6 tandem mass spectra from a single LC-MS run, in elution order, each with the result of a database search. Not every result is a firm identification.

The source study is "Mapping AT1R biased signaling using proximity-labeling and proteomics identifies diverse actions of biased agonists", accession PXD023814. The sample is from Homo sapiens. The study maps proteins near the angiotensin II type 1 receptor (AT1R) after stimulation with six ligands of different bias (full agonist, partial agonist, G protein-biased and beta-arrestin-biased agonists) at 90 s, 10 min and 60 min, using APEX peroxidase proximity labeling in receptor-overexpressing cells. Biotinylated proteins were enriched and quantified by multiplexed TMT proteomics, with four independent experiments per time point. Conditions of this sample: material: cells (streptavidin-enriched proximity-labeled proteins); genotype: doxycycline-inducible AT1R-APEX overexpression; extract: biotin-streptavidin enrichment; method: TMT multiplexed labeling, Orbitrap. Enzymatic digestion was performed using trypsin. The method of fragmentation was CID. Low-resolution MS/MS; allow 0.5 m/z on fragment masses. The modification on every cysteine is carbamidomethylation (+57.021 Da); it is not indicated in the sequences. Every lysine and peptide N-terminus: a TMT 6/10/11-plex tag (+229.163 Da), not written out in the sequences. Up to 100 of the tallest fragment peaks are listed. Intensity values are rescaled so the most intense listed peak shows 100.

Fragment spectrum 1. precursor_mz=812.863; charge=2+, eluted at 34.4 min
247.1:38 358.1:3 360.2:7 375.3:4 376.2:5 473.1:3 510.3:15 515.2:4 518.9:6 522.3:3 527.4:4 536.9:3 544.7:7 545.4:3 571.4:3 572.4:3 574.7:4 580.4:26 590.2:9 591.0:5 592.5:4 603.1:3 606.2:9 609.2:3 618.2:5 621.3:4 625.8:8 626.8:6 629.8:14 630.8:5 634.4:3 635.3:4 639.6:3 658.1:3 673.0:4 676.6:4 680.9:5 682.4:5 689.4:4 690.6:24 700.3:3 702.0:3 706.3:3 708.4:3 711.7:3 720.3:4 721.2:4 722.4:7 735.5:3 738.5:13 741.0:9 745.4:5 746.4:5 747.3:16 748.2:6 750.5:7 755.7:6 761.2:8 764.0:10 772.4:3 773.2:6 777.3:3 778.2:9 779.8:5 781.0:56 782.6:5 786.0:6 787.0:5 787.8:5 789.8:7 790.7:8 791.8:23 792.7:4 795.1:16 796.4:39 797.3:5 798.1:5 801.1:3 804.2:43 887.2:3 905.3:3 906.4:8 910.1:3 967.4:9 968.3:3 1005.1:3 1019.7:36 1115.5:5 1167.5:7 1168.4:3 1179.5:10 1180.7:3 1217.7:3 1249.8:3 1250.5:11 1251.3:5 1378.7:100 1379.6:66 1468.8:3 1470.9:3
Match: DCLCQLCAQPM [99%]
Bonds covered: 7 of 10
Explained peaks:
247.1  y2
375.3  y3
590.2  a3
606.2  y5
618.2  b3
778.2  b4
804.2  precursor-H2O²⁺
906.4  b5
1179.5  b7
1180.7  b7 iso1
1250.5  b8
1378.7  b9
1379.6  b9 iso1

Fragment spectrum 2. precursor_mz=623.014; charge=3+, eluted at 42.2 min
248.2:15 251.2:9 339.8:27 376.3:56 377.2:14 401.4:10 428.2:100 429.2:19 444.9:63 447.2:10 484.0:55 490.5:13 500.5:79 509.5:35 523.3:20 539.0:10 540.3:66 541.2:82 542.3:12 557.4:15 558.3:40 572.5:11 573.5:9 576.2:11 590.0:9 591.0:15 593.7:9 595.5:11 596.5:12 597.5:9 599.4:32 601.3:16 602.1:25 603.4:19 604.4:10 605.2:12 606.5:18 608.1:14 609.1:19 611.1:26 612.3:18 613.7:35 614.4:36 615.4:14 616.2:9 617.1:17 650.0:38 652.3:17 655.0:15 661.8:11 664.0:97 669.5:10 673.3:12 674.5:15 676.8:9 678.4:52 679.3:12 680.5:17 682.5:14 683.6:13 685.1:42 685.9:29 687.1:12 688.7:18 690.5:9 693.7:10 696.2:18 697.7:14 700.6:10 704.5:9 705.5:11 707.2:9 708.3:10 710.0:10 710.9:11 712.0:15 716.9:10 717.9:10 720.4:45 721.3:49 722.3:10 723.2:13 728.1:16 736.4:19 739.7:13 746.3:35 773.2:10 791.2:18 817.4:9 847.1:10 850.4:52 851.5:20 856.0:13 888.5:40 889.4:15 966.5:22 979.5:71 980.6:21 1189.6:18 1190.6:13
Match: LSQYQ[+0.9840]EPLHLPGVR [95%]
Bonds covered: 9 of 13
Explained peaks:
428.2  y4
429.2  y4 iso1
444.9  y8²⁺
509.5  y9²⁺
523.3  y5-H2O
539.0  b7²⁺
540.3  b3-H2O
541.2  y5
542.3  y5 iso1
558.3  b3
595.5  b8²⁺
664.0  b9²⁺
678.4  y6
679.3  y6 iso1
720.4  b10²⁺
721.3  b4
722.3  b4 iso1
847.1  b13²⁺
850.4  b5
851.5  b5 iso1
888.5  y8
889.4  y8 iso1
979.5  b6
980.6  b6 iso1
1189.6  b8
1190.6  b8 iso1

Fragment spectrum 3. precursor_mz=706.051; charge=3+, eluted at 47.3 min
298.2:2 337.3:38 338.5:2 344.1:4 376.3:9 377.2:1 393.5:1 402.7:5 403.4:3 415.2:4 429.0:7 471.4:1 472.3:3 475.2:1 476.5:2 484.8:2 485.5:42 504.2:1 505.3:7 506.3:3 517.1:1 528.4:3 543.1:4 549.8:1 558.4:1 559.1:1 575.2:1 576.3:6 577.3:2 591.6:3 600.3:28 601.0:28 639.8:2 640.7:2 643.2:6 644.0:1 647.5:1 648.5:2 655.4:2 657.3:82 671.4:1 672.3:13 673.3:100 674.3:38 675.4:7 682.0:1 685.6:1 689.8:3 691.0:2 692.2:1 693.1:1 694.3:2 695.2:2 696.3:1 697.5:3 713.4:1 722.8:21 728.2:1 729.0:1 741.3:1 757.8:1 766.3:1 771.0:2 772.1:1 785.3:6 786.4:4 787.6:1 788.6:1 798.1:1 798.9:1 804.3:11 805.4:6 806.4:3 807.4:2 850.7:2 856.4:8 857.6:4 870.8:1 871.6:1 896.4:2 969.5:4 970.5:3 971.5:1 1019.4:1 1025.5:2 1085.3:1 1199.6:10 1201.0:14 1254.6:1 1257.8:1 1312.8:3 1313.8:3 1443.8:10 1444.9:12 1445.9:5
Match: LEQGQAIDDLMPAQ[+0.9840]K [99%]
Bonds covered: 10 of 14
Explained peaks:
337.3  y4²⁺
376.3  y1
377.2  y1 iso1
402.7  y5²⁺
472.3  b2
485.5  b7²⁺
505.3  y2
506.3  y2 iso1
576.3  y3
577.3  y3 iso1
600.3  b3 or b9²⁺
655.4  y4-H2O
657.3  b4 or b10²⁺
673.3  y4
674.3  y4 iso1
722.8  b11²⁺
771.0  b12²⁺
785.3  b5
804.3  y5
805.4  y5 iso1
856.4  b6
857.6  b6 iso1
969.5  b7
970.5  b7 iso1
1199.6  b9
1312.8  b10
1443.8  b11

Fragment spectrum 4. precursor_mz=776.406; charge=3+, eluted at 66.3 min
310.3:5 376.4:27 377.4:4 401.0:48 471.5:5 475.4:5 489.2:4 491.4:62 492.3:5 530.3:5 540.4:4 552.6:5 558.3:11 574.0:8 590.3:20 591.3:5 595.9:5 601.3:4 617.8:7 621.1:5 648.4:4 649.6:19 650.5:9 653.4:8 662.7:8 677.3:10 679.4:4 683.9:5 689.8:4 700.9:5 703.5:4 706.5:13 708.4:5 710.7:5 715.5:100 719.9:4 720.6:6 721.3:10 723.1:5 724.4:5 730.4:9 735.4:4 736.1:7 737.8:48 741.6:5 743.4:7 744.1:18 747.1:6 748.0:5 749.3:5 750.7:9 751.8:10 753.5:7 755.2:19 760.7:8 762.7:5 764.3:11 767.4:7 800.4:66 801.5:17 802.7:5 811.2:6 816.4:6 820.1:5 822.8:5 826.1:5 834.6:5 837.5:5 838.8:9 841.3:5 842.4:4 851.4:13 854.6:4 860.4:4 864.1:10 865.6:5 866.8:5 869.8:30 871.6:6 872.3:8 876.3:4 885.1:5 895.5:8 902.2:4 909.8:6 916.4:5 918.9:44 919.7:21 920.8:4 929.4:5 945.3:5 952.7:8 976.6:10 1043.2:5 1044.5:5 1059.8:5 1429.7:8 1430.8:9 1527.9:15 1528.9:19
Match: GALSPGGFDDS[+79.9663]TLPLVDK [55%]; else GALSPGGFDDST[+79.9663]LPLVDK [40%]
The doubt is over which residue is modified.
Explained peaks under the best match:
376.4  y1
377.4  y1 iso1
401.0  y5²⁺
471.5  b3
491.4  y2
492.3  y2 iso1
540.4  b4-H2O
558.3  b4
574.0  b10²⁺
590.3  y3
703.5  y4
706.5  y10²⁺
715.5  b13-H3PO4²⁺
744.1  precursor-H3PO4³⁺
764.3  b13²⁺ or b14-H3PO4²⁺
800.4  y5
801.5  y5 iso1
869.8  b15²⁺
895.5  y6-H2O
916.4  b8
918.9  b16²⁺
976.6  b17²⁺ or y16-H2O²⁺
1429.7  b13-H3PO4
1527.9  b13

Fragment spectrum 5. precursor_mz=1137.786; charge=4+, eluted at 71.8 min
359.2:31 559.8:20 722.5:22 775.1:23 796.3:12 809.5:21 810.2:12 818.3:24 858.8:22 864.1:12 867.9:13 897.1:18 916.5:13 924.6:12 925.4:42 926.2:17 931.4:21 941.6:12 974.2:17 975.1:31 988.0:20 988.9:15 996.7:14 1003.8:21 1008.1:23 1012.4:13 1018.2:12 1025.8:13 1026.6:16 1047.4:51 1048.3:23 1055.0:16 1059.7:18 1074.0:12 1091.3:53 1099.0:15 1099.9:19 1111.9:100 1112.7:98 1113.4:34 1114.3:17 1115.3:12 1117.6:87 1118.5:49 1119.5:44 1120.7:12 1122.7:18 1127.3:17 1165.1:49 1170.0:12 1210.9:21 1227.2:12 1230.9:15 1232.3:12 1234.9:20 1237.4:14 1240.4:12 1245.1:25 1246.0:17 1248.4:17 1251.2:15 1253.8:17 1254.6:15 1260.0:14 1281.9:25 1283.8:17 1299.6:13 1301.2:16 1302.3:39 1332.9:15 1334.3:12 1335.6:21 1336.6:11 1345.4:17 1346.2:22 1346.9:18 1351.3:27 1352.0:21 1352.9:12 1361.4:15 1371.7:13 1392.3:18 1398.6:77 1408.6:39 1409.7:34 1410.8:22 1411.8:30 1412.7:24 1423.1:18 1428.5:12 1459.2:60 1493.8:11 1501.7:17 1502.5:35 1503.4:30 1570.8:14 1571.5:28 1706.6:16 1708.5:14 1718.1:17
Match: unknown

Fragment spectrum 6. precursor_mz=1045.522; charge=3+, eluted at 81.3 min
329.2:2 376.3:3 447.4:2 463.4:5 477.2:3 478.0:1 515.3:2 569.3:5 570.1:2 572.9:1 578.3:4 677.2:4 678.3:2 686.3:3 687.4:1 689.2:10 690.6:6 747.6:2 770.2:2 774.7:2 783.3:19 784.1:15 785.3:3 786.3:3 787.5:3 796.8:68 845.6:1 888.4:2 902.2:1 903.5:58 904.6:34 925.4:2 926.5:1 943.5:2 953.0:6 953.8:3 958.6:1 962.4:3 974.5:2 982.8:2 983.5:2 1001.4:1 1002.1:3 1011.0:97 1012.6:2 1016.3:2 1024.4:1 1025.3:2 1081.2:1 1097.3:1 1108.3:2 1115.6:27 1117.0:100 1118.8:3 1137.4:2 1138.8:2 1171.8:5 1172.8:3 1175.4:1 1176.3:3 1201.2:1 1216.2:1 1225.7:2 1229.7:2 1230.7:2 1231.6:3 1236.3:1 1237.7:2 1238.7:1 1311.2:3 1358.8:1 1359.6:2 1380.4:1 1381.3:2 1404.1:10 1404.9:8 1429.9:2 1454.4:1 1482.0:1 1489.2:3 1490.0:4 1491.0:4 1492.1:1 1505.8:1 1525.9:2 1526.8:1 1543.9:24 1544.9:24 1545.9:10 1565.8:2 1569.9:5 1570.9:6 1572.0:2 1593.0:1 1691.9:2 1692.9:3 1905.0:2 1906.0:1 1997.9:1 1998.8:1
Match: VWGNVGTVEWADPIEDPDPEVMAK with a sodium ion in place of a proton (+21.982 Da) (unlocalised) [90%]
Explained peaks:
376.3  y1
447.4  y2
578.3  y3
686.3  b4
687.4  b4 iso1
783.3  b12²⁺
888.4  b14²⁺
903.5  y6
904.6  y6 iso1
943.5  b7
953.0  b15²⁺
982.8  y15²⁺
1115.6  y8
1117.0  b18²⁺
1171.8  b9
1172.8  b9 iso1
1230.7  y9
1404.1  y23²⁺
1569.9  y12
1570.9  y12 iso1